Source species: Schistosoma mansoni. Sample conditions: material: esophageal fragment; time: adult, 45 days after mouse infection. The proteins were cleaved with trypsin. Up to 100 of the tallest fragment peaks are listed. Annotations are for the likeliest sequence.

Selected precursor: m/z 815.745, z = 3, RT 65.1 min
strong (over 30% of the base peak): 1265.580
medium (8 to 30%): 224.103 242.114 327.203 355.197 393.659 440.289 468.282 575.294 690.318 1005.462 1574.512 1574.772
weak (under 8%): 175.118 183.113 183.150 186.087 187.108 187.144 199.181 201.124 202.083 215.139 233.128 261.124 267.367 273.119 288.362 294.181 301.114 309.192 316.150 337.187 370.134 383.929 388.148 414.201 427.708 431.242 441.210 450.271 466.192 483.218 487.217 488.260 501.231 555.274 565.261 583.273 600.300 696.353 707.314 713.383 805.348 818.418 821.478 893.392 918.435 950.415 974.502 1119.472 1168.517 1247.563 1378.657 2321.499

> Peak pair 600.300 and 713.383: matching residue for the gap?
Observed 113.083, residue mass 113.084, matched to leucine or isoleucine (L/I).

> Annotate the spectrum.
y2 at 294.181, y3 at 431.242, y4 at 488.260, y5 at 575.294, y6 at 690.318, y7 at 805.348, y8 at 918.435, y9 at 1005.462, y10 at 1168.517, y11 at 1265.580, y12 at 1378.657, y15(2+) at 818.418, b2 at 187.108, b5 at 487.217, b6 at 600.300, b7 at 713.383, y11-H2O at 1247.563, b6-NH3 at 583.273, b7-NH3 at 696.353, internal SI-H2O at 183.113, internal NA at 186.087, internal SI at 201.124, internal SN at 202.083, internal PGS-H2O at 224.103, internal PY-CO at 233.128, internal PGS at 242.114, internal PY at 261.124, internal SNA at 273.119, internal NAD at 301.114, internal SLD at 316.150, internal IPGS at 355.197, internal SNAD at 388.148, internal NADI at 414.201, internal PGSIL at 468.282

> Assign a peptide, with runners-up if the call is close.
VSNADIIPGSILPYSLDDSGHFK [almost certain, 99%]

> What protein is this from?
UPF0587 protein (G4VMI8), residues 73 to 95 (not unique: other genes encoding it, 1).